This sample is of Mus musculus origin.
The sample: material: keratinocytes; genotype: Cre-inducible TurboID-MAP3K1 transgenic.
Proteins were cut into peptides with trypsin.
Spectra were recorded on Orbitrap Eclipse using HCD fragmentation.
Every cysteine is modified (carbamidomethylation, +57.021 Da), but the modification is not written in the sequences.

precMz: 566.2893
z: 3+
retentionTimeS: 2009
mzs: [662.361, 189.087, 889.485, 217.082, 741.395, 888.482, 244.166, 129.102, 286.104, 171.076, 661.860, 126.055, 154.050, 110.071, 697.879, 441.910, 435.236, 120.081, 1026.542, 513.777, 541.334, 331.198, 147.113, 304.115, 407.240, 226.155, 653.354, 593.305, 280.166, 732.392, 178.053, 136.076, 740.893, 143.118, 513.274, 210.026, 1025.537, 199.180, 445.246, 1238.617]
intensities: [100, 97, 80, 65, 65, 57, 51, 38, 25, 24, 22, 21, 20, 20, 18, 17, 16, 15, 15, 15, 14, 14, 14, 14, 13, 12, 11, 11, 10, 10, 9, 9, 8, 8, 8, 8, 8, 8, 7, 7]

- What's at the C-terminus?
  K = lysine.

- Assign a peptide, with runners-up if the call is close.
  SESAPSLHPYSPLSPK (confidence 99%)

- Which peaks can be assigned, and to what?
  imm. H at 110.071, y1-H2O at 129.102, imm. Y at 136.076, y1 at 147.113, a2 at 189.087, b2 at 217.082, y2-H2O at 226.155, y2 at 244.166, b3-H2O at 286.104, b3 at 304.115, y3 at 331.198, PSLH internal at 435.236, y9^2 at 513.274, y5 at 541.334, y12^2 at 661.860, y14^2 at 740.893, y8 at 888.482, y9 at 1025.537

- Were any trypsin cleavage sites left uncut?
  It has none.

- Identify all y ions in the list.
  y1, y2, y3, y5, y8, y9, y12 and y14.

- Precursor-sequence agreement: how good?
  Against the calculated m/z of 566.2895, the error is -0.4 ppm.

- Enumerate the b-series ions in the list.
  b2 and b3.